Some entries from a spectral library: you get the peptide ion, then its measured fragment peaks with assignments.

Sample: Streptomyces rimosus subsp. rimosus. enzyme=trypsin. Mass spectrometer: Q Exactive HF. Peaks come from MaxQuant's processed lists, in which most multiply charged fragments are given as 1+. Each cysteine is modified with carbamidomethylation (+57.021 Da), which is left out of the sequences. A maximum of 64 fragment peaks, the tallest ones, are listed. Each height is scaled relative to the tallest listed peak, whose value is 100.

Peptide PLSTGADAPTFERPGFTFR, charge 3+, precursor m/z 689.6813
<pre>
  mz=2067.128 | rel_int=3.42
  mz=1969.981 | rel_int=28.47 | assignment=y18
  mz=1951.964 | rel_int=3.55 | assignment=y18-H2O
  mz=1856.895 | rel_int=100.00 | assignment=y17
  mz=1838.885 | rel_int=6.74 | assignment=y17-H2O
  mz=1820.875 | rel_int=7.74
  mz=1769.862 | rel_int=24.57 | assignment=y16
  mz=1668.814 | rel_int=28.96 | assignment=y15
  mz=1611.788 | rel_int=5.80 | assignment=y14
  mz=1540.758 | rel_int=10.11 | assignment=y13
  mz=1425.730 | rel_int=75.05 | assignment=y12
  mz=1408.708 | rel_int=3.86 | assignment=y12-NH3
  mz=1354.693 | rel_int=14.20 | assignment=y11
  mz=1337.667 | rel_int=11.02 | assignment=y11-NH3
  mz=1313.728 | rel_int=5.11
  mz=1264.638 | rel_int=4.16
  mz=1193.612 | rel_int=8.19
  mz=1193.593 | rel_int=13.78
  mz=1096.540 | rel_int=8.88
  mz=1077.517 | rel_int=9.70
  mz=993.535 | rel_int=9.38
  mz=978.456 | rel_int=12.74
  mz=955.560 | rel_int=8.93
  mz=898.453 | rel_int=3.49
  mz=880.484 | rel_int=3.71 | assignment=y7
  mz=878.512 | rel_int=7.84
  mz=865.461 | rel_int=6.30
  mz=856.492 | rel_int=14.94
  mz=779.443 | rel_int=71.53
  mz=752.373 | rel_int=9.82
  mz=727.447 | rel_int=7.43
  mz=724.379 | rel_int=10.00 | assignment=y6
  mz=709.362 | rel_int=4.12
  mz=682.391 | rel_int=4.60
  mz=646.353 | rel_int=5.22
  mz=614.365 | rel_int=21.11
  mz=610.295 | rel_int=9.87 | assignment=y5-NH3
  mz=513.236 | rel_int=8.53
  mz=512.248 | rel_int=7.16
  mz=500.279 | rel_int=4.87
  mz=486.257 | rel_int=3.13
  mz=472.250 | rel_int=3.38
  mz=468.246 | rel_int=2.96
  mz=447.234 | rel_int=5.05
  mz=429.238 | rel_int=3.45
  mz=423.171 | rel_int=3.47
  mz=387.186 | rel_int=4.05
  mz=316.149 | rel_int=6.85
  mz=298.177 | rel_int=6.00 | assignment=b3
  mz=282.183 | rel_int=6.57
  mz=276.136 | rel_int=3.55
  mz=272.163 | rel_int=3.24
  mz=254.150 | rel_int=4.01
  mz=235.108 | rel_int=4.43
  mz=211.145 | rel_int=17.05 | assignment=b2
  mz=201.124 | rel_int=5.65 | assignment=internal LS
  mz=187.108 | rel_int=3.12
  mz=185.129 | rel_int=6.79
  mz=183.150 | rel_int=40.16 | assignment=a2
  mz=175.119 | rel_int=12.67 | assignment=y1
  mz=173.129 | rel_int=6.46 | assignment=internal LS-CO
  mz=169.098 | rel_int=2.92 | assignment=internal AP
  mz=159.113 | rel_int=3.09
  mz=157.134 | rel_int=4.04
</pre>
Chance of being right: 0.99

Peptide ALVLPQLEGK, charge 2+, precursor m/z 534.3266
<pre>
  mz=883.536 | rel_int=4.37 | assignment=y8
  mz=854.407 | rel_int=4.39
  mz=811.371 | rel_int=3.54
  mz=784.460 | rel_int=6.95 | assignment=y7
  mz=714.307 | rel_int=5.84
  mz=692.338 | rel_int=6.89
  mz=671.376 | rel_int=40.77 | assignment=y6
  mz=468.245 | rel_int=6.26 | assignment=internal PQLE
  mz=446.264 | rel_int=5.89 | assignment=y4
  mz=350.134 | rel_int=5.12
  mz=339.204 | rel_int=6.73 | assignment=internal LPQ
  mz=332.126 | rel_int=4.54
  mz=300.155 | rel_int=4.06 | assignment=internal LEG
  mz=284.198 | rel_int=16.69 | assignment=b3
  mz=276.170 | rel_int=5.18
  mz=276.138 | rel_int=5.09
  mz=275.123 | rel_int=35.72
  mz=274.120 | rel_int=31.52
  mz=270.181 | rel_int=4.10
  mz=260.198 | rel_int=36.94
  mz=246.125 | rel_int=8.29
  mz=239.176 | rel_int=4.09
  mz=226.119 | rel_int=9.30
  mz=215.140 | rel_int=5.12
  mz=213.161 | rel_int=5.09
  mz=211.145 | rel_int=3.70
  mz=207.113 | rel_int=3.60
  mz=205.098 | rel_int=5.07
  mz=204.135 | rel_int=4.98 | assignment=y2
  mz=201.124 | rel_int=4.12
  mz=199.181 | rel_int=3.85
  mz=197.129 | rel_int=8.37
  mz=193.098 | rel_int=3.82
  mz=187.145 | rel_int=11.32
  mz=185.165 | rel_int=8.61
  mz=185.129 | rel_int=33.03 | assignment=b2
  mz=185.093 | rel_int=3.89
  mz=183.150 | rel_int=9.45
  mz=175.120 | rel_int=25.15
  mz=171.113 | rel_int=4.52
  mz=169.134 | rel_int=7.34
  mz=169.098 | rel_int=4.55
  mz=159.093 | rel_int=4.95
  mz=158.094 | rel_int=4.04
  mz=157.134 | rel_int=26.12 | assignment=a2
  mz=155.083 | rel_int=4.43
  mz=147.113 | rel_int=22.20 | assignment=y1
  mz=143.119 | rel_int=4.07
  mz=136.076 | rel_int=15.81
  mz=130.087 | rel_int=8.62 | assignment=y1-NH3
  mz=130.066 | rel_int=5.14
  mz=129.103 | rel_int=23.24 | assignment=y1-H2O
  mz=127.087 | rel_int=5.47
  mz=120.081 | rel_int=25.44
  mz=115.087 | rel_int=5.22
  mz=112.088 | rel_int=5.59
  mz=110.072 | rel_int=41.31
  mz=104.054 | rel_int=4.92
  mz=102.056 | rel_int=9.70 | assignment=Imm-E
  mz=101.072 | rel_int=9.82 | assignment=Imm-Q
  mz=86.097 | rel_int=100.00 | assignment=Imm-L/I
  mz=84.082 | rel_int=11.54 | assignment=Imm-K-NH3
  mz=84.045 | rel_int=8.95 | assignment=Imm-E-H2O
  mz=74.061 | rel_int=10.34
</pre>
Chance of being right: 0.99